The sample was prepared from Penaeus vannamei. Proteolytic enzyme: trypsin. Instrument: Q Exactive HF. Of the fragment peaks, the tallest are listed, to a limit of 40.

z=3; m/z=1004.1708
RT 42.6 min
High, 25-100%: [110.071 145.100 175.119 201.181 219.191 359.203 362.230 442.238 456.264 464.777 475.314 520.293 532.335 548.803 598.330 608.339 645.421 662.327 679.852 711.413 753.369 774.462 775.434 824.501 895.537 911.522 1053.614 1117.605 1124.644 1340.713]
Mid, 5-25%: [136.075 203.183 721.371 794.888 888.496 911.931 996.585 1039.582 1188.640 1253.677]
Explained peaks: y1 at 175.119, y11 at 1188.640, y14²⁺ at 753.369, b3 at 520.293
Plausible peptides:
1. (+304.21)-AGSSPSDDLNASVTDTPSLFPAQCGLR, probability 45%
2. anything else, probability 55%